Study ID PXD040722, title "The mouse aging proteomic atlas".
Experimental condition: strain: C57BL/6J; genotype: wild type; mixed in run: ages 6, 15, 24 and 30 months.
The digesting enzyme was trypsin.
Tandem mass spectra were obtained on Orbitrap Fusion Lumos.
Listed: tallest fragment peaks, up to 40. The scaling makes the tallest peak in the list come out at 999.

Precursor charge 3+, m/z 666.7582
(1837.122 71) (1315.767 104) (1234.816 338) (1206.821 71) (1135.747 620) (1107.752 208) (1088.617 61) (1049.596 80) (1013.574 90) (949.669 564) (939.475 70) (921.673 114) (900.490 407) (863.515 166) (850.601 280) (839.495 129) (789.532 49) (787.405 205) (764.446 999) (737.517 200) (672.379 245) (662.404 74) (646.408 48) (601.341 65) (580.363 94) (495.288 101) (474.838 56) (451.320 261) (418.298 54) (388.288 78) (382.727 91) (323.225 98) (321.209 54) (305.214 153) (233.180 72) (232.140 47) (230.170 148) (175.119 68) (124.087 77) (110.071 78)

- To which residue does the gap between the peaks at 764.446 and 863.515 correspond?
  A residue mass of 99.068, that of valine (V), matches the observed gap of 99.069.

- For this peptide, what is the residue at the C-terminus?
  K, that is, lysine.

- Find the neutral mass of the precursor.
  1997.253 Da; that is (m/z − 1.00728) times 3.

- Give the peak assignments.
  764.446 [y4] | 1135.747 [b4] | 949.669 [b3] | 1234.816 [b5] | 850.601 [b2] | 451.320 [y1] | 1107.752 [a4] | 737.517 [b1] | 863.515 [y5] | 305.214 [cleaved tag] | 921.673 [a3] | 580.363 [y2] | 382.727 [y4++] | 1049.596 [y6] | 1206.821 [a5]

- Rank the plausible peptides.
  [TMTpro]-K[TMTpro]LVWVPSEK[TMTpro]
How sure: near certain, 99%

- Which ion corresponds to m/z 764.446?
  That peak, m/z 764.446, is y4: the last 4 residues (PSEK), charge 1+.

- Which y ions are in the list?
  y1, y2, y4, y5 and y6.